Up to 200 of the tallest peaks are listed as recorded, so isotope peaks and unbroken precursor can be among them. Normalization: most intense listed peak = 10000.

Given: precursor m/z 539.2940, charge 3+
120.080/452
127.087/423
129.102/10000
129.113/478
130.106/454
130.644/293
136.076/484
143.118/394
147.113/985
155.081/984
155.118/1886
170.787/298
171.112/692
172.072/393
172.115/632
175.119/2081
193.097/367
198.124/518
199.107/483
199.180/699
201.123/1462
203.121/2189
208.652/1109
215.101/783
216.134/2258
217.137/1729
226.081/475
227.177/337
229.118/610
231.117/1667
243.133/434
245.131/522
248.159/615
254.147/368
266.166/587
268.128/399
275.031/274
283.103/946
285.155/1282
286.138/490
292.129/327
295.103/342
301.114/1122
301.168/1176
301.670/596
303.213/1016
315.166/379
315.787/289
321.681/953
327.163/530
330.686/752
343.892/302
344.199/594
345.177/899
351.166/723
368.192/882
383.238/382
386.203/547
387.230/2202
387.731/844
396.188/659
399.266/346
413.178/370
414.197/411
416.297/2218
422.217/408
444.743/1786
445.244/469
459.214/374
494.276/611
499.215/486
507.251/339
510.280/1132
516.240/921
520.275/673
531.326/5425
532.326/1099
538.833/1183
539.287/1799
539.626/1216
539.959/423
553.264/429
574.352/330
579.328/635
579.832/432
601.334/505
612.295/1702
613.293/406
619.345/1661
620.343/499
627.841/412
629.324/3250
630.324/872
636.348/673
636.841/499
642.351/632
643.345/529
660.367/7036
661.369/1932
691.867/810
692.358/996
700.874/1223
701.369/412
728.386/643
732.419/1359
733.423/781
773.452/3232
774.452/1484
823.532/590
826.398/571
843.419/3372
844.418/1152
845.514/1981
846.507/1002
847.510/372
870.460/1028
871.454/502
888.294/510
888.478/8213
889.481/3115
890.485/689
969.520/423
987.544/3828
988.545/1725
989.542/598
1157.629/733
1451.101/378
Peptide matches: {"SKENGLVDLEDLKR": "99%"}
Modified residues: none; Error: +1.5 ppm; Explained intensity: 63%; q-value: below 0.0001; Taxon: Bacillus atrophaeus; Stretches of unproven order: none
Matched peaks: 175.119 -> y1 | 303.213 -> y2 | 416.297 -> y3 | 208.652 -> y3++ | 531.326 -> y4 | 266.166 -> y4++ | 660.367 -> y5 | 330.686 -> y5++ | 773.452 -> y6 | 387.230 -> y6++ | 888.478 -> y7 | 444.743 -> y7++ | 987.544 -> y8 | 494.276 -> y8++ | 579.328 -> y10++ | 636.348 -> y11++ | 700.874 -> y12++ | 510.280 -> y13+++ | 216.134 -> b2 | 345.177 -> b3 | 459.214 -> b4 | 516.240 -> b5 | 629.324 -> b6 | 315.166 -> b6++ | 728.386 -> b7 | 843.419 -> b8 | 422.217 -> b8++ | 399.266 -> y3-NH3 | 642.351 -> y5-H2O | 643.345 -> y5-NH3 | 321.681 -> y5-H2O++ | 870.460 -> y7-H2O | 627.841 -> y11-NH3++ | 691.867 -> y12-H2O++ | 692.358 -> y12-NH3++ | 198.124 -> b2-H2O | 199.107 -> b2-NH3 | 327.163 -> b3-H2O | 499.215 -> b5-NH3 | 612.295 -> b6-NH3 | 826.398 -> b8-NH3 | 143.118 -> internal GL-CO | 171.112 -> internal GL | 172.072 -> internal NG | 201.123 -> internal DL-CO | 215.101 -> internal VD | 229.118 -> internal DL | 243.133 -> internal LE | 283.103 -> internal ENG-H2O | 285.155 -> internal NGL | 301.114 -> internal ENG | 414.197 -> internal ENGL | 129.113 -> R immonium | 387.731 -> y6++ isotope | 445.244 -> y7++ isotope | 532.326 -> y4 isotope | 579.832 -> y10++ isotope | 613.293 -> b6-NH3 isotope | 630.324 -> b6 isotope | 661.369 -> y5 isotope | 774.452 -> y6 isotope | 844.418 -> b8 isotope | 889.481 -> y7 isotope | 890.485 -> y7 2nd isotope | 988.545 -> y8 isotope | 989.542 -> y8 2nd isotope

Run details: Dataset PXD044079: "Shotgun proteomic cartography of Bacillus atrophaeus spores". The sample material stems from Bacillus atrophaeus ATCC 9372. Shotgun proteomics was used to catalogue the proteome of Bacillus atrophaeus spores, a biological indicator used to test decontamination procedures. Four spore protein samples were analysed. Proteins were proteolysed with trypsin. Spectrometer: Q Exactive HF.